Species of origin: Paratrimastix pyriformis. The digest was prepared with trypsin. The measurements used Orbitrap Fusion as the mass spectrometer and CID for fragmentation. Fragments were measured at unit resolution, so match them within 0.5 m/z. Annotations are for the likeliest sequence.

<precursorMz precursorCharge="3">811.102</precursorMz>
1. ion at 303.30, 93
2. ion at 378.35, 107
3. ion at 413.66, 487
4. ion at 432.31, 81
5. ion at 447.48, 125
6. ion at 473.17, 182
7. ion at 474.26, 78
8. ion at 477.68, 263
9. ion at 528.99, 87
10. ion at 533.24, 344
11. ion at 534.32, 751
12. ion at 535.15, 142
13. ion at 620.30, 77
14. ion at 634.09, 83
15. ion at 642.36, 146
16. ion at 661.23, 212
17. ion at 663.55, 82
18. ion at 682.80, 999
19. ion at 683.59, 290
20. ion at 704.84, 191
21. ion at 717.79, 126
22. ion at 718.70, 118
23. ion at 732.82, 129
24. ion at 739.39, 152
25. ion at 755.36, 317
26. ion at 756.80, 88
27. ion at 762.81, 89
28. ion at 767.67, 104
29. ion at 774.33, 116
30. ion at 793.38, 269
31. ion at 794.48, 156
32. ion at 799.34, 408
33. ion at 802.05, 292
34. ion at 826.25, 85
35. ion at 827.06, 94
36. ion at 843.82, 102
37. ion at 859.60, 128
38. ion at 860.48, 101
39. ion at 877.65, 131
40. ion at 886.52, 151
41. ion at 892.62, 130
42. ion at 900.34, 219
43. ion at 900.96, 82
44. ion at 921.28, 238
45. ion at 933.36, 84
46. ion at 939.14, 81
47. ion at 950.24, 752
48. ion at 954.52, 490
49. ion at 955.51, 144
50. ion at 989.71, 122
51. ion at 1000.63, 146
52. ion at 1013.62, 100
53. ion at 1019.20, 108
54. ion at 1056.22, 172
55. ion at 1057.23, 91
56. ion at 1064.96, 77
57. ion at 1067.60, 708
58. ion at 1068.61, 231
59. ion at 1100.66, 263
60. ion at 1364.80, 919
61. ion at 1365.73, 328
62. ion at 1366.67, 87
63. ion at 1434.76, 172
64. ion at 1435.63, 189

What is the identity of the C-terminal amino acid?
Arginine (R)

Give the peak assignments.
| m/z | ion |
|---|---|
| 682.80 | y12++ |
| 950.24 | b15++ |
| 534.32 | b8++ |
| 1067.60 | b8 |
| 954.52 | b7 |
| 533.24 | y5 |
| 755.36 | b5 |
| 1100.66 | b18++ |
| 1068.61 | b8 isotope |
| 900.34 | b14++ |
| 1056.22 | b17-H2O++ |
| 739.39 | y13++ |
| 886.52 | y16-H2O++ |
| 1000.63 | b16++ |
| 642.36 | b4 |
| 955.51 | b7 isotope |
| 843.82 | b13++ |
| 432.31 | y4 |
| 1064.96 | b17++ |

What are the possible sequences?
[TMT6plex]-VAELLAQLPDYEDLVTEAGR - almost certain, 99%

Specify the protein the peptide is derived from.
Dynein heavy chain 2 (PAPYR_7239, A0ABQ8UDH7), residues 1789 to 1808.